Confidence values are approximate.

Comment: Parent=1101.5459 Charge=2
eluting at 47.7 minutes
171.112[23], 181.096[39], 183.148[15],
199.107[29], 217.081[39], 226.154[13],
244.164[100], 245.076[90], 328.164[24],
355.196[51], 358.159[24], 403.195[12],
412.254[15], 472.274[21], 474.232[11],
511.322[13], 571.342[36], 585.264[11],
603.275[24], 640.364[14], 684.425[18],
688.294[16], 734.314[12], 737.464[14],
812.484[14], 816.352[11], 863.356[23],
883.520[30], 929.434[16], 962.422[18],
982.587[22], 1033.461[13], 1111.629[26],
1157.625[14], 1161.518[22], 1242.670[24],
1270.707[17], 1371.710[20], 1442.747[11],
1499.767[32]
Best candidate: DELPTFGAEMEVAQIVVEPK
Est. probability: 0.99
Modifications: none
Elemental formula: C98H156N22O33S
Precursor mass error: -7.0 ppm
Bonds covered: 14 of 19
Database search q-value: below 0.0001
From protein: PpiC-type peptidyl-prolyl cis-trans isomerase (Fjoh_1949, A5FII5)
Location: 193-212
Organism: Flavobacterium johnsoniae
Order not shown by the fragments: D1-E2, P4-F6, V17-E18, P19-K20
Peak identities: 171.112 int(VA) | 181.096 int(PT-H2O) | 199.107 int(PT) | 217.081 a2 | 226.154 y2-H2O | 244.164 y2 | 245.076 b2 | 355.196 y3-H2O | 358.159 b3 | 403.195 int(PTFG) | 412.254 int(VAQI) | 472.274 y4 | 474.232 int(PTFGA) | 571.342 y5 | 603.275 int(PTFGAE) | 684.425 y6 | 812.484 y7 | 883.520 y8 | 982.587 y9 | 1111.629 y10 | 1242.670 y11 | 1371.710 y12 | 1442.747 y13 | 1499.767 y14

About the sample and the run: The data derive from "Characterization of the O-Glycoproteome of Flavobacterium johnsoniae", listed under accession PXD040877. Source species: Flavobacterium johnsoniae UW101. Conditions of this sample: strain: UW101; material: soluble fraction; extract: SDS-PAGE gel bands, trypsin digest. The enzyme used for digestion was trypsin. Data were collected on Orbitrap Fusion Lumos.